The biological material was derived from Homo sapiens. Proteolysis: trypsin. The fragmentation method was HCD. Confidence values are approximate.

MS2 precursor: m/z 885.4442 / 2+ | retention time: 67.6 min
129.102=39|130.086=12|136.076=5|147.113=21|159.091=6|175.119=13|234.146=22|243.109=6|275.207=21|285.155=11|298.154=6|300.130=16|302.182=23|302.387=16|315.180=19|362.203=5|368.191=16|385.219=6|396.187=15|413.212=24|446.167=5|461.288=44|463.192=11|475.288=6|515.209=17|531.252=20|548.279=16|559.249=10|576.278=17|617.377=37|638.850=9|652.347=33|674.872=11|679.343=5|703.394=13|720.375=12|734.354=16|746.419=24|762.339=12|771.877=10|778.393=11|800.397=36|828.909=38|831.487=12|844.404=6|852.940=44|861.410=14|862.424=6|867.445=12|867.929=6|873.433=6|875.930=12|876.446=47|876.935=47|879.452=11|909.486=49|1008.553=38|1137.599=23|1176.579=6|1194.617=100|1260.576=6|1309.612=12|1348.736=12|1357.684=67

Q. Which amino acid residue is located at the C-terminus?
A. Lysine, i.e. K.

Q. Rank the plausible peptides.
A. LGGGQYGEVYEGVWKK
P(correct): 99%

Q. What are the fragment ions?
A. 147.11 [y1]; 275.21 [y2]; 461.29 [y3]; 617.38 [y5]; 746.42 [y6]; 909.49 [y7]; 1008.55 [y8]; 1137.60 [y9]; 1194.62 [y10]; 1357.68 [y11]; 679.34 [y11^2]; 771.88 [y13^2]; 800.40 [y14^2]; 828.91 [y15^2]; 285.16 [b4]; 413.21 [b5]; 576.28 [b6]; 762.34 [b8]; 861.41 [b9]; 1309.61 [b13]; 129.10 [y1-H2O]; 130.09 [y1-NH3]; 734.35 [y12-H2O^2]; 396.19 [b5-NH3]; 559.25 [b6-NH3]; 385.22 [a5]; 548.28 [a6]; 876.45 [precursor-H2O^2]; 876.94 [precursor-NH3^2]; 243.11 [int(GGQ)]; 300.13 [int(GGGQ)]; 315.18 [int(WK)]; 136.08 [immonium Y]; 159.09 [immonium W]

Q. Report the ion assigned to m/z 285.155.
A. The peak at m/z 285.155 belongs to b4, i.e. the first 4 residues (LGGG), charge 1+.

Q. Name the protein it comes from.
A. Tyrosine-protein kinase ABL1 (ABL1, P00519), residues 248 to 263.

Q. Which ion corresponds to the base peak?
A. The m/z 1194.617 peak is y10, meaning the last 10 residues (GEVYEGVWKK), charge 1+.

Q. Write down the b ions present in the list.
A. b4, b5, b6, b8, b9 and b13.